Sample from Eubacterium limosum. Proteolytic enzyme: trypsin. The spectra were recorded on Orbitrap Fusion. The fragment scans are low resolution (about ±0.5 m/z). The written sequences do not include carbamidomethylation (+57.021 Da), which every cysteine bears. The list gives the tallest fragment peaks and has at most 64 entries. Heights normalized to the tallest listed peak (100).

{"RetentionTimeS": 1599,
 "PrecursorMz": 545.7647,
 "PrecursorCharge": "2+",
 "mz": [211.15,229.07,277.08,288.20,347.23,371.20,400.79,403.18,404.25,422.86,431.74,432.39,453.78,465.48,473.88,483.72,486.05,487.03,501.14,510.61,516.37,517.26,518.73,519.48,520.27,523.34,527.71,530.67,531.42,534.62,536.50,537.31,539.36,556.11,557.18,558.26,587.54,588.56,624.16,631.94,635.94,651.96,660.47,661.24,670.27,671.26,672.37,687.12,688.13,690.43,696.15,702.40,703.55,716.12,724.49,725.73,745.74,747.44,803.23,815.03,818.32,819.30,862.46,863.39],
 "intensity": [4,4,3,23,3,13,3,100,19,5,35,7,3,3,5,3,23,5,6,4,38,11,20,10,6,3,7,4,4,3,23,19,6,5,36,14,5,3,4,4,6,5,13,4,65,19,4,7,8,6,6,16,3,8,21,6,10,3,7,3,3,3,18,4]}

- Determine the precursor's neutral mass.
  From (m/z − 1.00728) × 2 we get 1089.515 Da.

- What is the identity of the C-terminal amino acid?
  Arginine (R).

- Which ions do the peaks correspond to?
  211.15 is b2-H2O; 229.07 is b2; 288.20 is y2; 371.20 is b3-H2O; 403.18 is y3; 404.25 is y3 iso1; 431.74 is y7 2+; 516.37 is y4; 517.26 is y4 iso1; 557.18 is b5-H2O; 558.26 is b5-H2O iso1; 670.27 is b6-H2O; 671.26 is b6-H2O iso1; 702.40 is y6; 703.55 is y6 iso1; 803.23 is b7; 862.46 is y7; 863.39 is y7 iso1

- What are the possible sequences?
  EVCDAIDLR
Assignment confidence: confident, 99%
Could also be: none

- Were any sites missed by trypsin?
  No missed sites.

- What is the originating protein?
  HDIG domain-containing protein (B2M23_12530, A0AAC9QV76), residues 180 to 188; number of other genes with the same peptide: 1.